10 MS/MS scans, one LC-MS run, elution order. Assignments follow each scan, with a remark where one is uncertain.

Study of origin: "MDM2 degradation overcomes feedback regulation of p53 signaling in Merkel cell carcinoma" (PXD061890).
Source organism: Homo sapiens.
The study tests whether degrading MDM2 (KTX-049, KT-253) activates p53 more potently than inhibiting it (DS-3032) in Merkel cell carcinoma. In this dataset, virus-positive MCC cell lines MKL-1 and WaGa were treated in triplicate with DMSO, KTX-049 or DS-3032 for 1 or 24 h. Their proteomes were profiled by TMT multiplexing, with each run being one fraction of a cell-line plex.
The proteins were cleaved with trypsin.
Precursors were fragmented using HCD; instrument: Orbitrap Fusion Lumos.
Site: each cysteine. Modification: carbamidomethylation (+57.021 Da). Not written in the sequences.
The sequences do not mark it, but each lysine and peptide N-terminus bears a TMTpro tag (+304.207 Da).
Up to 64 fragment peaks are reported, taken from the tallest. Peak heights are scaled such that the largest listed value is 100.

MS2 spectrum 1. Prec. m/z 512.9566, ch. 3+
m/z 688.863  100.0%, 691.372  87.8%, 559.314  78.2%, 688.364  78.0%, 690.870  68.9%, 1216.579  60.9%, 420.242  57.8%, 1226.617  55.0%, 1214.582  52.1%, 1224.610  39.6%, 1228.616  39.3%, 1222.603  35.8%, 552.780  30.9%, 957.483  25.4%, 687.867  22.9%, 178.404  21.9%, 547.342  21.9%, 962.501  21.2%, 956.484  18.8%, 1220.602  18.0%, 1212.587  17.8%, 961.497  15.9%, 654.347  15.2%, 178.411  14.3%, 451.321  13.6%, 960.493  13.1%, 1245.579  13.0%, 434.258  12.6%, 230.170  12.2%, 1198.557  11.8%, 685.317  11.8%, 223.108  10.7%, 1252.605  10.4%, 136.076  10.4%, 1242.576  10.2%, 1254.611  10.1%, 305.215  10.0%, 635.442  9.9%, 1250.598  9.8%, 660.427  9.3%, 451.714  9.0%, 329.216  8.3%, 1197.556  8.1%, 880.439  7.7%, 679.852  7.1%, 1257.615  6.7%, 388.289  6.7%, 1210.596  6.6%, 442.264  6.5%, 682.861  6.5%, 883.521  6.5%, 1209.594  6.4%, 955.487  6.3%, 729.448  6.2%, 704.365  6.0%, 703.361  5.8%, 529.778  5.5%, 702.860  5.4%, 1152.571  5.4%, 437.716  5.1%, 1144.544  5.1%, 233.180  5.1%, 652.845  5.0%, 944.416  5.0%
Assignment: unassigned

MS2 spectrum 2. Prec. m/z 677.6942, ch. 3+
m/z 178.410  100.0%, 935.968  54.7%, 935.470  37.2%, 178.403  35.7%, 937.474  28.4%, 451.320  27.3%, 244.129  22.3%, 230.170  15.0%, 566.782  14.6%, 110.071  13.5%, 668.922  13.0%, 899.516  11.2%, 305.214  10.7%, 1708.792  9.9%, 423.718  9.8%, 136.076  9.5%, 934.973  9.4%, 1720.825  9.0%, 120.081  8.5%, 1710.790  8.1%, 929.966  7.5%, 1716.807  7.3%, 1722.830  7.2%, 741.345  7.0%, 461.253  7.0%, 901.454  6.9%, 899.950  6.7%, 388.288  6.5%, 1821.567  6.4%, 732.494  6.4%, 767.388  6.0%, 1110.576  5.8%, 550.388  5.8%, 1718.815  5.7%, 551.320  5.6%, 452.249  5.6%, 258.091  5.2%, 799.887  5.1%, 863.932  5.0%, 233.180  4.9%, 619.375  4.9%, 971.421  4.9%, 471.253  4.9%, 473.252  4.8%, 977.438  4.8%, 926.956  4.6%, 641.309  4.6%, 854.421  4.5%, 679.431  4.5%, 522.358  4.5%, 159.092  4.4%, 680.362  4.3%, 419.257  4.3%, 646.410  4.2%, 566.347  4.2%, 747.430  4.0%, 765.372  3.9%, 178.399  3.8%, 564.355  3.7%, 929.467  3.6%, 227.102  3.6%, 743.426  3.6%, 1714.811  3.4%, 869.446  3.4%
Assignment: NSIQFTDGYEVK, carrying a sodium ion in place of a proton (+21.982 Da) at an undetermined site - 0.40
Marked peaks: immonium F at 120.081 | immonium Y at 136.076 | whole tag at 305.214 | b1 at 419.257 | y1 at 451.320 | y2 at 550.388 | b3 at 619.375 | y3 at 679.431 | b4 at 747.430 | y5 at 899.516

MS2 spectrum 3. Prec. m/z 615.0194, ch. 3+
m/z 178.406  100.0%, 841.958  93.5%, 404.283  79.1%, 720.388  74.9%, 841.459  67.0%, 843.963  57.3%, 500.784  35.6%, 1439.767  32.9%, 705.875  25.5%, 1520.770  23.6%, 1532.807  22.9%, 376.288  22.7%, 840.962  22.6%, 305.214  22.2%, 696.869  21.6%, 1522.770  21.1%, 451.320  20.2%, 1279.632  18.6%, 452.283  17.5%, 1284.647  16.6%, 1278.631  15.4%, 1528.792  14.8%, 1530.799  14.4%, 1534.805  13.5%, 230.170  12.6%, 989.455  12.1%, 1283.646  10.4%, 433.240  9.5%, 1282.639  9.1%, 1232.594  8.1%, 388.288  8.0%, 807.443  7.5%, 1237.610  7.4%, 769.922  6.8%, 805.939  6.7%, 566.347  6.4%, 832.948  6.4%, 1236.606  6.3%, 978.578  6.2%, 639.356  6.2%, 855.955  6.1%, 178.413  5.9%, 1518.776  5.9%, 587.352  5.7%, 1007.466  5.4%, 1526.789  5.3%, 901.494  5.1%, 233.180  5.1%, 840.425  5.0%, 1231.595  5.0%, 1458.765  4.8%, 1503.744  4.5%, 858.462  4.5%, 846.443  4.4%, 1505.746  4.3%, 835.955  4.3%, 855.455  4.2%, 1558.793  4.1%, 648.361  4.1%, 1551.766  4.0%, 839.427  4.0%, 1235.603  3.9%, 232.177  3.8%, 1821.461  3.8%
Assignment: VPINDVLAEDK with a sodium ion in place of a proton (+21.982 Da) (unlocalised) - 0.25
Marked peaks: whole tag at 305.214 | a1 at 376.288 | b1 at 404.283 | y1 at 451.320 | y2 at 566.347 | y10++ at 720.388 | y6 at 978.578 | y10 at 1439.767

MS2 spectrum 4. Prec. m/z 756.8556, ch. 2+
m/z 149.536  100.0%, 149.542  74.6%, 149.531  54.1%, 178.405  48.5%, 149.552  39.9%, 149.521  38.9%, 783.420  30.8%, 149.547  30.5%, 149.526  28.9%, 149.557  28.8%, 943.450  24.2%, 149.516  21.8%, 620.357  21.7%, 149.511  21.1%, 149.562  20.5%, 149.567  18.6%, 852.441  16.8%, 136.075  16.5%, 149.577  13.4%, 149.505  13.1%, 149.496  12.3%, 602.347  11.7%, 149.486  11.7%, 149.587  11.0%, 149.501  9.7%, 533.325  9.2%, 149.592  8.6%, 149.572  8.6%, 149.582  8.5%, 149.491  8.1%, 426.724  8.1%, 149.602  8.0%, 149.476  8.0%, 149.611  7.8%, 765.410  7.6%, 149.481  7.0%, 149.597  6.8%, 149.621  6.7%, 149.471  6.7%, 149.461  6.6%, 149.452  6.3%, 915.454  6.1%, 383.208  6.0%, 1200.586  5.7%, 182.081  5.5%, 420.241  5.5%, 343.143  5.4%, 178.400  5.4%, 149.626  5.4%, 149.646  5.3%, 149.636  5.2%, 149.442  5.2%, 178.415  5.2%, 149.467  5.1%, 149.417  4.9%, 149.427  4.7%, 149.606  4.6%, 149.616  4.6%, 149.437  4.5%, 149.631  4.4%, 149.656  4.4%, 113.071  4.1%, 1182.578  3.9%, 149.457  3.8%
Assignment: DLSYCLSGMY - 0.90
Cleavage: one end was not made by the enzyme
Marked peaks: immonium Y at 136.075 | y1 at 182.081 | b1 at 420.241 | b2 at 533.325 | b3-H2O at 602.347 | b3 at 620.357 | b4-H2O at 765.410 | b4 at 783.420 | a5 at 915.454 | b5 at 943.450 | b8-H2O at 1182.578 | b8 at 1200.586

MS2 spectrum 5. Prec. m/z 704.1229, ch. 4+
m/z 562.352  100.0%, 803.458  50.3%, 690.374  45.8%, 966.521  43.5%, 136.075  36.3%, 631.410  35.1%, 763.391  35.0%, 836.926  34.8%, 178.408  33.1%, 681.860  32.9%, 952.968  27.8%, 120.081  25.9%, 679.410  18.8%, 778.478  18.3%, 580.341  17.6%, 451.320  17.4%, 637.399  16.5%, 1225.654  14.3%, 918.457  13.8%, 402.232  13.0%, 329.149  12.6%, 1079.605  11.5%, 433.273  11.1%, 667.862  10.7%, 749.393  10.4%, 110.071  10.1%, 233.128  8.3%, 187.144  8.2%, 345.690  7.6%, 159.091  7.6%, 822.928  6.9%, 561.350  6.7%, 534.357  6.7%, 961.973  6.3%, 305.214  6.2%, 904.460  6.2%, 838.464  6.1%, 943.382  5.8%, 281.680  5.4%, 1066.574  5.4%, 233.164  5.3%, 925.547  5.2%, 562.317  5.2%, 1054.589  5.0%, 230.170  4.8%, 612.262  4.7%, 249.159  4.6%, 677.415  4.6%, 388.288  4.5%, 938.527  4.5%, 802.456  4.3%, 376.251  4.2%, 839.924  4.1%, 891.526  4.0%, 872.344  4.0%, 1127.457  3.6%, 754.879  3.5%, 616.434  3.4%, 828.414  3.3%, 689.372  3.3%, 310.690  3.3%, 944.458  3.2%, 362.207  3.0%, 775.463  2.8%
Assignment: QFVVFEGNHYFYSPYPT(-18.01)K - 0.90
Marked peaks: immonium H at 110.071 | immonium F at 120.081 | immonium Y at 136.075 | whole tag at 305.214 | b1 at 433.273 | y1 at 451.320 | y2 at 534.357 | b2 at 580.341 | y3 at 631.410 | b3 at 679.410 | b9++ at 681.860 | b10-NH3++ at 754.879 | b10++ at 763.391 | b4 at 778.478 | b11-NH3++ at 828.414 | b11++ at 836.926 | y5 at 891.526 | b12++ at 918.457 | b5 at 925.547 | b13-H2O++ at 952.968 | b13++ at 961.973 | b6 at 1054.589 | b8 at 1225.654

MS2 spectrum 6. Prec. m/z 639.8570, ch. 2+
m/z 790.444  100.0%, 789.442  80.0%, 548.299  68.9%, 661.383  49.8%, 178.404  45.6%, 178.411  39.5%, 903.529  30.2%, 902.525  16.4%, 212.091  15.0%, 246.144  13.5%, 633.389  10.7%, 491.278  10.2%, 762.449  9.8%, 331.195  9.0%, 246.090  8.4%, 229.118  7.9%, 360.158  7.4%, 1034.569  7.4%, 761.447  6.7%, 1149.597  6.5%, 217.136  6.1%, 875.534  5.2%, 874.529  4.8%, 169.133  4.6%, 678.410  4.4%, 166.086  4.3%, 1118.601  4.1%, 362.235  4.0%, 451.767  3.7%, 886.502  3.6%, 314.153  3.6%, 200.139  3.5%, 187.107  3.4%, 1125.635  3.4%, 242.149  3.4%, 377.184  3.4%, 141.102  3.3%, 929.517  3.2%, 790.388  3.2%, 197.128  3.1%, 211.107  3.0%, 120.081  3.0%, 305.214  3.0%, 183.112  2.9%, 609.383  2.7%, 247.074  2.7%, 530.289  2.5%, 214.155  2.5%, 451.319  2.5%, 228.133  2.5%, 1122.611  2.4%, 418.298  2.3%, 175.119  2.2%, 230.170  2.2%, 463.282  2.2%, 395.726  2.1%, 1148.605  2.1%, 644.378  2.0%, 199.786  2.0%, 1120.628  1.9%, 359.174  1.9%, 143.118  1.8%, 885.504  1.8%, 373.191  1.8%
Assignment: GEGLQLMNL - 0.99
Cleavage: one end was not made by the enzyme
Marked peaks: y2-H2O at 228.133 | y2-NH3 at 229.118 | y2 at 246.144 | whole tag at 305.214 | y3-H2O at 359.174 | y3-NH3 at 360.158 | b1 at 362.235 | internal QLM at 373.191 | y3 at 377.184 | a2 at 463.282 | b2 at 491.278 | b3-H2O at 530.289 | b3 at 548.299 | a4 at 633.389 | b4 at 661.383 | a5 at 761.447 | b5 at 789.442 | a6 at 874.529 | a6 isotope at 875.534 | b6-NH3 at 885.504 | b6 at 902.525

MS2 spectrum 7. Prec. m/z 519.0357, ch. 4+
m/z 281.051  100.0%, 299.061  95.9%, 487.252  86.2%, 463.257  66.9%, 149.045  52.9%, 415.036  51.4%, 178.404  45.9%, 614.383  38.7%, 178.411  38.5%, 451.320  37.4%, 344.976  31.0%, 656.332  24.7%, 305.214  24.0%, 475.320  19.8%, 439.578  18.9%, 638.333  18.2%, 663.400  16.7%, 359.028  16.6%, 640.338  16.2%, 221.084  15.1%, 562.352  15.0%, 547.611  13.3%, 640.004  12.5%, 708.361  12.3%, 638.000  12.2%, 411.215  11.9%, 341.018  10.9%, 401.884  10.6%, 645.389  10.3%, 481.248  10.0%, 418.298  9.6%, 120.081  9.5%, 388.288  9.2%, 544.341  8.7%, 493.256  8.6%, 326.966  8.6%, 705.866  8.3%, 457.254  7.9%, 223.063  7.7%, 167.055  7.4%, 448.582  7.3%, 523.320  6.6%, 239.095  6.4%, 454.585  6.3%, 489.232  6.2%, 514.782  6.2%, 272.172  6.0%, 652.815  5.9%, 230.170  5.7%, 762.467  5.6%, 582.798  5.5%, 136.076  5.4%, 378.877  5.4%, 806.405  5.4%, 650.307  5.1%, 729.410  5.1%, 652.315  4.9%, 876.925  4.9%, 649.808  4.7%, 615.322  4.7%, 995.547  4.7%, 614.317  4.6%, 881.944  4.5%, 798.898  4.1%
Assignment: LGSTVFVANLDYK + a calcium ion in place of two protons (+37.947 Da) (site open) - 0.90
Marked peaks: immonium F at 120.081 | immonium Y at 136.076 | whole tag at 305.214 | b1 at 418.298 | y1 at 451.320 | b2 at 475.320 | y5-NH3++ at 489.232 | parent-NH3++++ at 514.782 | b3-H2O at 544.341 | b3 at 562.352 | y7++ at 582.798 | y2 at 614.383 | b4-H2O at 645.389 | y8++ at 656.332 | b4 at 663.400 | y9++ at 705.866 | b5 at 762.467

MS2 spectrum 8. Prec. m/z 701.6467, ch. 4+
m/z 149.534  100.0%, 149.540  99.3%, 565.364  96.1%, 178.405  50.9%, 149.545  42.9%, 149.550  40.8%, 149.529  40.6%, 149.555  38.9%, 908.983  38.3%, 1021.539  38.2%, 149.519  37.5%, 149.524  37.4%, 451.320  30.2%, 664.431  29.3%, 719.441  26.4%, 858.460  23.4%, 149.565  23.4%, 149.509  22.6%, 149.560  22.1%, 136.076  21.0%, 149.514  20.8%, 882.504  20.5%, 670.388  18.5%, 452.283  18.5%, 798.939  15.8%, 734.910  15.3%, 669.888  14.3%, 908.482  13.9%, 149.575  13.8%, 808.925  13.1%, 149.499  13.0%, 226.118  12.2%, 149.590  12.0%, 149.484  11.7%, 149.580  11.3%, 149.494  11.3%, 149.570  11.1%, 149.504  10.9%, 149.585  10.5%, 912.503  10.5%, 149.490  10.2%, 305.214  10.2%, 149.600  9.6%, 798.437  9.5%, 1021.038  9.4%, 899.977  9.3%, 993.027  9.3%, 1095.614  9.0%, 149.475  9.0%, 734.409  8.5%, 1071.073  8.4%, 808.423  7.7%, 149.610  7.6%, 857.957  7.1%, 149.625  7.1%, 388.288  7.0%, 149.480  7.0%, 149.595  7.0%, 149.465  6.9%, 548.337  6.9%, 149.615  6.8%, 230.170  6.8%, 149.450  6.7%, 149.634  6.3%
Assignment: FLPGYVGGIQEGAVTPAGVVNK and a sodium ion in place of a proton (+21.982 Da), position not fixed by the fragments - 0.40
Marked peaks: immonium Y at 136.076 | internal PAG at 226.118 | whole tag at 305.214 | y1 at 451.320 | b1 at 452.283 | y2-NH3 at 548.337 | b2 at 565.364 | y3 at 664.431 | b4 at 719.441 | y12++ at 734.409 | y13++ at 798.437 | y13++ isotope at 798.939 | b5 at 882.504 | b8 at 1095.614

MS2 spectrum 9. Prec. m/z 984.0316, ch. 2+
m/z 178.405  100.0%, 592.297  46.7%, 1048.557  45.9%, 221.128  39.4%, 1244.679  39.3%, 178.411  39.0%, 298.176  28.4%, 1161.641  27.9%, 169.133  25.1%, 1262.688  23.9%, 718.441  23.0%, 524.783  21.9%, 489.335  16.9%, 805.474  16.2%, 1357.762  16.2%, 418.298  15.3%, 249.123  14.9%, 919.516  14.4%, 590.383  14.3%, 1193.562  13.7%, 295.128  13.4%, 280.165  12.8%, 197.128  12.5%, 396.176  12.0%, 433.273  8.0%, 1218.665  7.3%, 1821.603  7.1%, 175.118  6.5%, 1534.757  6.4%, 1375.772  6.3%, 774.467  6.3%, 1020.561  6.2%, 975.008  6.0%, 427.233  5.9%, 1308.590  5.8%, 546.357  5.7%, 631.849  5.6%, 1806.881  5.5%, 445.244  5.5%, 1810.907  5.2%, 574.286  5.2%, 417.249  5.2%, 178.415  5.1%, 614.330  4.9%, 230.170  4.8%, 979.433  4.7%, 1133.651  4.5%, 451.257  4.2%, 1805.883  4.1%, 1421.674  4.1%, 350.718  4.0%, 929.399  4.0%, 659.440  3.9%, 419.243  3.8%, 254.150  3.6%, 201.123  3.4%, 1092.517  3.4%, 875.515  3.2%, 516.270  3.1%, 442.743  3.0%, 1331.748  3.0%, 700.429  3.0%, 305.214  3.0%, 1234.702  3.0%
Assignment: LATQSNEITIPVTFE - 0.90
Cleavage: one end was not made by the enzyme
Marked peaks: internal PV-CO at 169.133 | internal PV at 197.128 | internal VT at 201.123 | internal TF-CO at 221.128 | internal TF at 249.123 | internal PVT-H2O at 280.165 | y2 at 295.128 | internal PVT at 298.176 | whole tag at 305.214 | y3 at 396.176 | b1 at 418.298 | internal PVTF at 445.244 | b2 at 489.335 | y5-H2O at 574.286 | b3 at 590.383 | y5 at 592.297 | b4-H2O at 700.429 | b4 at 718.441 | b5 at 805.474 | b6 at 919.516 | a7 at 1020.561 | b7 at 1048.557 | a8 at 1133.651 | b8 at 1161.641 | a9 at 1234.702 | b9-H2O at 1244.679 | b9 at 1262.688 | b10-H2O at 1357.762 | b10 at 1375.772

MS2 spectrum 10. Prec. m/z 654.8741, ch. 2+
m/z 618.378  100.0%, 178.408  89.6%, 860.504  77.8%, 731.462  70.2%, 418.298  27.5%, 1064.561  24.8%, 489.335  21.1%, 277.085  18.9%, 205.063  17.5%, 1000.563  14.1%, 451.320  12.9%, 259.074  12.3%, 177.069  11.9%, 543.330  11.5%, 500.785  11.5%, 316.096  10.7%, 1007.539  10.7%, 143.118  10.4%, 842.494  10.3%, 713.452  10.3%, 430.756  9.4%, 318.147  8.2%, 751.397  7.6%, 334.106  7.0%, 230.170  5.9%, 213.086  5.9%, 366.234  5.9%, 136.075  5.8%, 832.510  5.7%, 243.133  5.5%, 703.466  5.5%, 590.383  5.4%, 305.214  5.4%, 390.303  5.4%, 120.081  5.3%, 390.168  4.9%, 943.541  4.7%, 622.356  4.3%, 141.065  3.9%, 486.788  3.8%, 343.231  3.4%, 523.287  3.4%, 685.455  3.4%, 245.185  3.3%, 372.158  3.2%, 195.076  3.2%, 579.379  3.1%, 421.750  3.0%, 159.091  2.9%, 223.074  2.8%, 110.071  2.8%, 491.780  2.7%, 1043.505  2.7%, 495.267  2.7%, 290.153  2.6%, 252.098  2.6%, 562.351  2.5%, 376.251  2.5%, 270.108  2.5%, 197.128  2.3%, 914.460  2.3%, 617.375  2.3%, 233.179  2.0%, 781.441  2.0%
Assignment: IAELEM(+15.99)GLL - 0.99
Cleavage: one end was not made by the enzyme
Marked peaks: internal M(+15.99)G-CO at 177.069 | internal M(+15.99)G at 205.063 | internal EL at 243.133 | y2 at 245.185 | internal EM(+15.99)-H2O at 259.074 | internal EM(+15.99) at 277.085 | whole tag at 305.214 | internal EM(+15.99)G-H2O at 316.096 | internal M(+15.99)GL at 318.147 | internal EM(+15.99)G at 334.106 | internal LEM(+15.99)-H2O at 372.158 | internal LEM(+15.99) at 390.168 | a1 at 390.303 | b1 at 418.298 | b2 at 489.335 | a3 at 590.383 | b3 at 618.378 | a4 at 703.466 | b4-H2O at 713.452 | b4 at 731.462 | a5 at 832.510 | b5-H2O at 842.494 | b5 at 860.504 | b6-CH4SO at 943.541 | b7-CH4SO at 1000.563 | b6 at 1007.539 | b7 at 1064.561